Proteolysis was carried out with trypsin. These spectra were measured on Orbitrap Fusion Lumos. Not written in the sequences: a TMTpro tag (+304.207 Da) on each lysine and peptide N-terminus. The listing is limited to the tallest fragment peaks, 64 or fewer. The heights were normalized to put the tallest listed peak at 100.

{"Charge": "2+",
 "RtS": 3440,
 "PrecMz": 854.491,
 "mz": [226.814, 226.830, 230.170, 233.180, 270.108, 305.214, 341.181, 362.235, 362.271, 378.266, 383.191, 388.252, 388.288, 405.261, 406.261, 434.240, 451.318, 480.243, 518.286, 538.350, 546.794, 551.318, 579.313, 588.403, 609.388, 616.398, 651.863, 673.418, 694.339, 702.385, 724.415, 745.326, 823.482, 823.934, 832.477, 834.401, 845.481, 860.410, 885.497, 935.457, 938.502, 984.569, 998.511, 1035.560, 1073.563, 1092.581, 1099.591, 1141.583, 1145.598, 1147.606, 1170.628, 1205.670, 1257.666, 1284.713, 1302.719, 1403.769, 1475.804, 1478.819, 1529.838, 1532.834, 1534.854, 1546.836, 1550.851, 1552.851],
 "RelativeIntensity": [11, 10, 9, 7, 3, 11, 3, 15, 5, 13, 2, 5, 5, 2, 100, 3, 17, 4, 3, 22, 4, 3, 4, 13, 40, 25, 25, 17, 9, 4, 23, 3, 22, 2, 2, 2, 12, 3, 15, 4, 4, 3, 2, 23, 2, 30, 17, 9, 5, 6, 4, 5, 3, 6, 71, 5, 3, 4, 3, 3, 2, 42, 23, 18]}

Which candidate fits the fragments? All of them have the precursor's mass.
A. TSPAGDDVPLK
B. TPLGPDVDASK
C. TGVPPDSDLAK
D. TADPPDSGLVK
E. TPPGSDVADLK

Option B, TPLGPDVDASK. How many b and y ions match? 5 for A, 21 for B, 6 for C, 5 for D and 6 for E.

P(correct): 99%
Annotated peaks: 451.318 is y1; 538.350 is y2; 609.388 is y3; 724.415 is y4; 823.482 is y5; 938.502 is y6; 1035.560 is y7; 518.286 is y7^2; 1092.581 is y8; 546.794 is y8^2; 1205.670 is y9; 1302.719 is y10; 651.863 is y10^2; 406.261 is b1; 616.398 is b3; 673.418 is b4; 885.497 is b6; 984.569 is b7; 1099.591 is b8; 1170.628 is b9; 1257.666 is b10; 1284.713 is y10-18; 378.266 is a1; 588.403 is a3; 845.481 is precursor-18^2; 270.108 is int GPD; 383.191 is int LGPD; 480.243 is int PLGPD; 579.313 is int PLGPDV; 305.214 is tag ion